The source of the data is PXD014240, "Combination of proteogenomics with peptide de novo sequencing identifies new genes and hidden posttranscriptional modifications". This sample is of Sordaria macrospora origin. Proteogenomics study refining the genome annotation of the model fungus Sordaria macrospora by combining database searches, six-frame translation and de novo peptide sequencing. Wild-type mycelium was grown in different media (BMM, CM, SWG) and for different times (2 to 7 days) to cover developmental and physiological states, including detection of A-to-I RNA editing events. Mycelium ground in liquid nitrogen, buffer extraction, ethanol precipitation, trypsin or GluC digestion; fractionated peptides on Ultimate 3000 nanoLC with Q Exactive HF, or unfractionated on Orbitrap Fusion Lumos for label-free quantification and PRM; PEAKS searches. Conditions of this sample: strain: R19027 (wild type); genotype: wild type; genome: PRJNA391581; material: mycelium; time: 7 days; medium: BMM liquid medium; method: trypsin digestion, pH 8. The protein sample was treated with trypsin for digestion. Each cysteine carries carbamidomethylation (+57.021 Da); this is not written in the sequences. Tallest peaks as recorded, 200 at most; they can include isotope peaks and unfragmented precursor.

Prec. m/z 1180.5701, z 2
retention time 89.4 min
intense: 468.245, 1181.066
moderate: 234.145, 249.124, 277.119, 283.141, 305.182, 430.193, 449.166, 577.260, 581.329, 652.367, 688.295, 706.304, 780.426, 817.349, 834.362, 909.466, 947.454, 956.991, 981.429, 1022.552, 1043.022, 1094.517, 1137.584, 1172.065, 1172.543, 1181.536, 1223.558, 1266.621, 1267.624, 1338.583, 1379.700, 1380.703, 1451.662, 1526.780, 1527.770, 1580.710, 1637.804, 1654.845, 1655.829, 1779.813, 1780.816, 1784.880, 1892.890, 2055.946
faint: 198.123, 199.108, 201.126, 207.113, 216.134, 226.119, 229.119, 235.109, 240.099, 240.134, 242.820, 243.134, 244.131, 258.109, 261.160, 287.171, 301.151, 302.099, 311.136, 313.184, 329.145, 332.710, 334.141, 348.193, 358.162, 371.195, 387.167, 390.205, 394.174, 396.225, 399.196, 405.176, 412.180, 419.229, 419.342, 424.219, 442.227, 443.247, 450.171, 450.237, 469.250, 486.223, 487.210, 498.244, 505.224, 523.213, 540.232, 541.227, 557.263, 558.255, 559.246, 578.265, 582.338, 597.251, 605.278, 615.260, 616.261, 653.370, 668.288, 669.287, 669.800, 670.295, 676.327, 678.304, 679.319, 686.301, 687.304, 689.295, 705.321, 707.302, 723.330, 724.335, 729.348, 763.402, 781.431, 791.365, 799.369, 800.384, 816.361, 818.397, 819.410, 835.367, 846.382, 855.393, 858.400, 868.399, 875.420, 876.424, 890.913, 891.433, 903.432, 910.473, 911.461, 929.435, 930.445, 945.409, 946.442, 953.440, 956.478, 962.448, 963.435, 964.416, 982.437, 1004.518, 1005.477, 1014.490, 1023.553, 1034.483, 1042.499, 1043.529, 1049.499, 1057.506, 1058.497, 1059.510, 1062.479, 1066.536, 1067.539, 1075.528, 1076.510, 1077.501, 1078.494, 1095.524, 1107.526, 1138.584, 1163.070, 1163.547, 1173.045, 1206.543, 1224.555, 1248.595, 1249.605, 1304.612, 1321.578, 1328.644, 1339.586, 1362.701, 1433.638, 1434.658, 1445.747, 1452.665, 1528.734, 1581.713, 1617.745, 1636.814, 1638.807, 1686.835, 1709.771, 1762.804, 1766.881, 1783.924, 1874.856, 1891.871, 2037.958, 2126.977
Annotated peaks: 234.145 is y2, 305.182 is y3, 468.245 is y4, 581.329 is y5, 652.367 is y6, 780.426 is y7, 909.466 is y8, 1022.552 is y9, 1137.584 is y10, 1266.621 is y11, 1379.700 is y12, 1526.780 is y13, 1654.845 is y14, 956.478 is y16++, 277.119 is b2, 334.141 is b3, 449.166 is b4, 577.260 is b5, 706.304 is b6, 834.362 is b7, 981.429 is b8, 1094.517 is b9, 1223.558 is b10, 1338.583 is b11, 669.800 is b11++, 1451.662 is b12, 1580.710 is b13, 1779.813 is b15, 1892.890 is b16, 2055.946 is b17, 2126.977 is b18, 1107.526 is b19++, 216.134 is y2-H2O, 287.171 is y3-H2O, 450.237 is y4-H2O, 763.402 is y7-NH3, 1636.814 is y14-H2O, 1637.804 is y14-NH3, 819.410 is y14-NH3++, 1005.477 is y17-NH3++, 559.246 is b5-H2O, 688.295 is b6-H2O, 816.361 is b7-H2O, 1076.510 is b9-H2O, 1206.543 is b10-NH3, 846.382 is b14-NH3++, 2037.958 is b17-H2O, 249.124 is a2, 678.304 is a6, 953.440 is a8, 1172.065 is p-NH3++, 207.113 is int. YA-CO, 229.119 is int. DL, 235.109 is int. YA, 240.099 is int. EQ-H2O, 243.134 is int. LE, 244.131 is int. DK, 258.109 is int. EQ, 261.160 is int. FL, 301.151 is int. GDK, 302.099 is int. EGD, 311.136 is int. EQA-H2O, 329.145 is int. EQA, 348.193 is int. ALY, 358.162 is int. LED, 371.195 is int. LEQ, 387.167 is int. EQF-H2O, 390.205 is int. FLE, 405.176 is int. EQF, 419.229 is int. ALYA, 430.193 is int. EGDK, 442.227 is int. LEQA, 450.171 is b4 isotope, 469.250 is y4 isotope, 578.265 is b5 isotope, 582.338 is y5 isotope, 653.370 is y6 isotope, 689.295 is b6-H2O isotope, 707.302 is b6 isotope, 781.431 is y7 isotope, 835.367 is b7 isotope, 910.473 is y8 isotope, 982.437 is b8 isotope, 1023.553 is y9 isotope, 1095.524 is b9 isotope, 1138.584 is y10 isotope, 1224.555 is b10 isotope, 1267.624 is y11 isotope, 1339.586 is b11 isotope, 1380.703 is y12 isotope, 1452.665 is b12 isotope, 1581.713 is b13 isotope, 1638.807 is y14-NH3 isotope, 1780.816 is b15 isotope
Suggested sequence: FEGDKEQFLEDLEQALYASK
Conf.: confident, 99%
Mods: none | Formula: C106H158N24O37 | Precursor mass error: +1.6 ppm | Intensity explained: 63% | Bonds covered: 18 of 19 | From protein: 6-phosphogluconate dehydrogenase, decarboxylating (SMACR_02832, A0A8S9A005) | Precursor neutral mass: 2359.126 Da | Order taken from the database: F1-E2